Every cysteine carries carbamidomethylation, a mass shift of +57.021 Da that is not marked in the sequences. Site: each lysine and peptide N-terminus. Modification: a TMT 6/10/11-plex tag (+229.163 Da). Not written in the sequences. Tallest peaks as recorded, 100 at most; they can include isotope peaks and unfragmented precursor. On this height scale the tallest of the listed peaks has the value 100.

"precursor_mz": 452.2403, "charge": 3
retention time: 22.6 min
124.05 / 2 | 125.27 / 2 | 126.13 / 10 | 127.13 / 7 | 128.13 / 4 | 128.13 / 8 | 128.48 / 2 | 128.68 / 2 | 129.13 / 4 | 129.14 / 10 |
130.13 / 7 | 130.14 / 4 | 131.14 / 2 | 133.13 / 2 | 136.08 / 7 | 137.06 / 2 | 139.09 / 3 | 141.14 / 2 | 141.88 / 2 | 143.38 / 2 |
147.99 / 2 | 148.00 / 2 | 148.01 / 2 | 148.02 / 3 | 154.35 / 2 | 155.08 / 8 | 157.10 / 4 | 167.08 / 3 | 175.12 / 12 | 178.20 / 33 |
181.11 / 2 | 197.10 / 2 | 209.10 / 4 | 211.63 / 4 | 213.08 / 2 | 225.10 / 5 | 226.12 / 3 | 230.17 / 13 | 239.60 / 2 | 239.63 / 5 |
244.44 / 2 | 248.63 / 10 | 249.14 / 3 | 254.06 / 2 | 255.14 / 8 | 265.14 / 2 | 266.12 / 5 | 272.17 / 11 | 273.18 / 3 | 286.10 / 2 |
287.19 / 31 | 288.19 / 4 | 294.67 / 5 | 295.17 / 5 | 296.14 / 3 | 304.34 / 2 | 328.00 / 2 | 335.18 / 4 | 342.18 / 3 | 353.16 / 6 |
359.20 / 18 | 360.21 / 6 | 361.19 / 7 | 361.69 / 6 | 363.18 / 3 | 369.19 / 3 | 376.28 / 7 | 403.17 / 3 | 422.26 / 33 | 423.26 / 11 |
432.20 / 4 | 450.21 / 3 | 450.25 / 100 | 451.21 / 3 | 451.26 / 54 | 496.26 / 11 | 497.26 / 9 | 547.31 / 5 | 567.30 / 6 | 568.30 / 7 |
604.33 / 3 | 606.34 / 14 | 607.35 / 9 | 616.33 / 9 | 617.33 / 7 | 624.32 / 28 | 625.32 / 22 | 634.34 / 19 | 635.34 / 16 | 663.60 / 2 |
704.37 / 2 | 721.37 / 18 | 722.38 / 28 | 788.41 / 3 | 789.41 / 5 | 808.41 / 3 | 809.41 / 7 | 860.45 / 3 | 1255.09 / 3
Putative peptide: GYPSPGAHSPR (almost certain, 99%)
Elemental formula: C57[13C]4H92N17[15N]O17
Calculated mass: 1353.6992 Da
Backbone bonds with an ion: 10 of 10
Taxon: Mus musculus
Measured neutral mass: 1353.699 Da
Order taken from the database: none
Explained peaks: 126.13 = tag reporter; 127.13 = tag reporter; 128.13 = tag reporter; 128.13 = tag reporter; 129.13 = tag reporter; 129.14 = tag reporter; 130.13 = tag reporter; 130.14 = tag reporter; 131.14 = tag reporter; 136.08 = immonium Y; 155.08 = PG internal; 175.12 = y1; 181.11 = AH-CO internal; 197.10 = HS-CO internal; 209.10 = AH internal; 225.10 = HS internal; 226.12 = PGA internal; 230.17 = intact tag; 239.63 = y4-H2O^2; 248.63 = y4^2; 249.14 = y4^2 13C; 255.14 = y2-NH3; 266.12 = GAH internal; 272.17 = y2; 273.18 = y2 13C; 287.19 = b1; 288.19 = b1 13C; 296.14 = AHS internal; 342.18 = y3-NH3; 353.16 = GAHS internal; 359.20 = y3; 360.21 = y3 13C; 361.19 = y7^2; 361.69 = y7^2 13C; 363.18 = PGAH internal; 422.26 = a2; 423.26 = a2 13C; 450.21 = PGAHS internal; 450.25 = b2; 451.26 = b2 13C; 496.26 = y4; 547.31 = b3; 567.30 = y5; 606.34 = a4; 607.35 = a4 13C; 616.33 = b4-H2O; 617.33 = b4-H2O 13C; 624.32 = y6; 625.32 = y6 13C; 634.34 = b4; 721.37 = y7; 788.41 = b6; 808.41 = y8

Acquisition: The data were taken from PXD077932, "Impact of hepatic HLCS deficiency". Species: Mus musculus. enzyme=trypsin. The instrument was Orbitrap Fusion Lumos, and the fragmentation method was HCD.